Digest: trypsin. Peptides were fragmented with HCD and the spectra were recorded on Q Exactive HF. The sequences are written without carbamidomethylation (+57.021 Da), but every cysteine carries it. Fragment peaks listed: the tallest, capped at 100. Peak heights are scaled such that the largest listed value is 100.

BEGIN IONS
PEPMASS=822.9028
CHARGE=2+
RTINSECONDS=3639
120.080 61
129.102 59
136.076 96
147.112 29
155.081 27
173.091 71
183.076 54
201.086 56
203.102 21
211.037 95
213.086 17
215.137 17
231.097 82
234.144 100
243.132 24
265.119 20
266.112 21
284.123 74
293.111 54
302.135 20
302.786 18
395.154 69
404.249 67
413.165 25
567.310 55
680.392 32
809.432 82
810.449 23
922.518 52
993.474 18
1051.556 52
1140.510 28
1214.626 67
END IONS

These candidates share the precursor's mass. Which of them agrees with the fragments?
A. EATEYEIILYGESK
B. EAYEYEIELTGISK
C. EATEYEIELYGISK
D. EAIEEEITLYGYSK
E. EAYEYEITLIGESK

C, peptide EATEYEIELYGISK.

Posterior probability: 0.99
Interpreted peaks:
| m/z | ion |
|---|---|
| 129.102 | y1-H2O |
| 136.076 | Y immonium |
| 147.112 | y1 |
| 173.091 | a2 |
| 183.076 | b2-H2O |
| 201.086 | b2 |
| 203.102 | internal TE-CO |
| 213.086 | internal TE-H2O |
| 215.137 | internal EI-CO |
| 231.097 | internal TE |
| 234.144 | y2 |
| 243.132 | internal EI |
| 265.119 | internal EY-CO |
| 284.123 | b3-H2O |
| 293.111 | internal EY |
| 302.135 | b3 |
| 404.249 | y4 |
| 413.165 | b4-H2O |
| 567.310 | y5 |
| 680.392 | y6 |
| 809.432 | y7 |
| 922.518 | y8 |
| 1051.556 | y9 |
| 1214.626 | y10 |